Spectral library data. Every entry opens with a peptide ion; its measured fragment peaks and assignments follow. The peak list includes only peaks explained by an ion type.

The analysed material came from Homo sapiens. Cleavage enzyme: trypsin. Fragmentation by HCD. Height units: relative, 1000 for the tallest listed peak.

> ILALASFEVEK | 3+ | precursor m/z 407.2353
120.081 [1000] = Imm-F
129.102 [94] = y1-H2O
130.086 [111] = y1-NH3
147.113 [288] = y1
157.134 [269] = internal LA-CO
185.129 [284] = internal LA
199.181 [310] = a2
201.124 [49] = internal EV-CO
207.113 [181] = internal SF-CO
211.108 [44] = internal EV-H2O
227.175 [212] = b2
229.118 [66] = internal EV
235.108 [89] = internal SF
249.123 [63] = internal FE-CO
256.166 [74] = internal ALA
258.145 [192] = y2-H2O
276.155 [205] = y2
277.118 [105] = internal FE
298.213 [488] = b3
317.165 [33] = y5-H2O++
326.171 [229] = y5++
343.197 [33] = internal ALAS
358.161 [26] = internal EVE
364.152 [34] = internal SFE
369.250 [273] = internal LALA
369.686 [52] = y6++
375.224 [417] = y3
383.302 [104] = a4
396.201 [29] = y7-H2O++
401.230 [34] = parent-H2O+++
411.299 [133] = b4
452.744 [72] = y8-H2O++
454.340 [53] = a5
482.334 [108] = b5
486.257 [324] = y4-H2O
504.267 [718] = y4
541.370 [25] = a6
551.356 [100] = b6-H2O
569.368 [41] = b6
651.336 [385] = y5
738.366 [230] = y6
791.394 [114] = y7-H2O
809.403 [169] = y7
904.475 [68] = y8-H2O
922.487 [36] = y8
Conf.: almost certain

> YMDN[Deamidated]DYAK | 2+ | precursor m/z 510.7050
129.102 [213] = y1-H2O
130.087 [150] = y1-NH3
136.076 [1000] = Imm-Y
147.113 [190] = y1
218.150 [118] = y2
267.117 [460] = a2
346.088 [67] = internal DN[Deamidated]D
381.214 [133] = y3
496.238 [131] = y4
611.268 [277] = y5
726.291 [407] = y6
857.335 [170] = y7
Conf.: almost certain